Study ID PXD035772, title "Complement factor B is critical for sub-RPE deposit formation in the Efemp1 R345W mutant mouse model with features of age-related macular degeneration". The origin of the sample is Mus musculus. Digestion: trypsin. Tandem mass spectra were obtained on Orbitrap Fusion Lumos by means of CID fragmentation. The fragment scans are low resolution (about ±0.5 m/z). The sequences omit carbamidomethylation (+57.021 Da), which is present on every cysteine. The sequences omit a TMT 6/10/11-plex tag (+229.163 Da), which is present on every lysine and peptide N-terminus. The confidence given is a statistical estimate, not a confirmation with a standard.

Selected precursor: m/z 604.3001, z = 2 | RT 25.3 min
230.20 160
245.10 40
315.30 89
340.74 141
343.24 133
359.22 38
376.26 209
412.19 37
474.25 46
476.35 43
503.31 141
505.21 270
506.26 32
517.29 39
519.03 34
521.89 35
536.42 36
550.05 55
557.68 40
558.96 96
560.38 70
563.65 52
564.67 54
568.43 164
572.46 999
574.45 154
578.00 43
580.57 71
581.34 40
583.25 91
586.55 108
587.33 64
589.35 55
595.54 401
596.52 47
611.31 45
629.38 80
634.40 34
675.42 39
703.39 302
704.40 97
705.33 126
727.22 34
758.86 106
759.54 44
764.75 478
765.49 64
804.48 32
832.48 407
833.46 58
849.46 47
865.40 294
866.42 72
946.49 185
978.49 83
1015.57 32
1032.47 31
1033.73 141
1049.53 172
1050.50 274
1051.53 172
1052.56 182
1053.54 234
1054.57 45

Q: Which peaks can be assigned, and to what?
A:
y3 +NSR	376.26
y4 +E	505.21
y5 +E	634.40
y6 +A	705.33
y7 +C	865.40
b1 +L	343.24
b2 +C	503.31
b3 +A	574.45
b4 +E	703.39
b5 +E	832.48
b6 +N	946.49
y3-NH3	359.22
b7-H2O	1015.57
a1	315.30
a4	675.42
a5	804.48
prec-H2O(2+)	595.54
y4 M+1	506.26
b4 M+1	704.40
b5 M+1	833.46
y7 M+1	866.42

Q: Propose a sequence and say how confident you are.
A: LCAEENSR 0.99

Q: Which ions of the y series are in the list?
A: y3, y4, y5, y6 and y7.

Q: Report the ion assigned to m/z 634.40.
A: The peak at m/z 634.40 belongs to y5, i.e. the last 5 residues (EENSR), charge 1+.

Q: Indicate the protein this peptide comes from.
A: Nesprin-2 (Syne2, Q6ZWQ0), residues 3116 to 3123.